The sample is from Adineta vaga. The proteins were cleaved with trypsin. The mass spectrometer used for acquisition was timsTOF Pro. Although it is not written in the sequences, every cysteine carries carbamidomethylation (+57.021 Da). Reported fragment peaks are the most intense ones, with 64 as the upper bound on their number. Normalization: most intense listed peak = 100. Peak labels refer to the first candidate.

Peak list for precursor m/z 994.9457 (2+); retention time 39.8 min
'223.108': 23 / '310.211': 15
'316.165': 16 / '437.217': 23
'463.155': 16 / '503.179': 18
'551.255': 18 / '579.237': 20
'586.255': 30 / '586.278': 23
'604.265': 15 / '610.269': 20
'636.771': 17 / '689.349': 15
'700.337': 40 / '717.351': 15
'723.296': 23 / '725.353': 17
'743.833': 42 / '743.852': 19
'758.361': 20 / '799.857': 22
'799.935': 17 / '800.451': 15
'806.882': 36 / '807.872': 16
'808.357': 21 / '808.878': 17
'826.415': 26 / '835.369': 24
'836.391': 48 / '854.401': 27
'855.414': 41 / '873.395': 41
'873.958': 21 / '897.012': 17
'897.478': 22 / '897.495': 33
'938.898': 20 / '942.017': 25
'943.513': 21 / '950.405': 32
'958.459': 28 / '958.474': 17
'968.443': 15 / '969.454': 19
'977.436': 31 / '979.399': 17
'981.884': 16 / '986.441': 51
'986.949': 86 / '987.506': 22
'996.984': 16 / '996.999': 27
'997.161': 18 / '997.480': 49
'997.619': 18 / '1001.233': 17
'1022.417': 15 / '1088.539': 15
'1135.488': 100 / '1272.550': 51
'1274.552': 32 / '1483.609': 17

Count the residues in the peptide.
Its length is 17 residues.

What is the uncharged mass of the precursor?
By the relation M = (m/z − 1.00728) × 2, M is 1987.877 Da.

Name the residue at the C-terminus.
Arginine, written R.

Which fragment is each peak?
y7 = 835.369; y8 = 950.405; y10 = 1135.488; y11 = 1272.550; y11^2 = 636.771; y13^2 = 743.833; y14^2 = 808.357; b5 = 604.265; b6 = 717.351; b7 = 854.401; b8 = 968.443; y14-NH3^2 = 799.857; b5-H2O = 586.255; b7-H2O = 836.391; a6 = 689.349; prec-NH3^2 = 986.441; prec-NH3^2 13C = 986.949

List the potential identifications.
LMEETLHNADISEEDSR
Est. probability: 99%
Lower-ranked matches: none

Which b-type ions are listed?
b5, b6, b7 and b8.

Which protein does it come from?
Dynein heavy chain (XAT740_LOCUS2625, A0A813SEA8, Adineta ricciae), residues 3807 to 3823; number of other genes with the same peptide: 1.

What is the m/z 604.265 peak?
m/z 604.265 is labelled b5, which refers to the first 5 residues (LMEET), charge 1+.

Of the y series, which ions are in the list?
y7, y8, y10, y11, y13 and y14.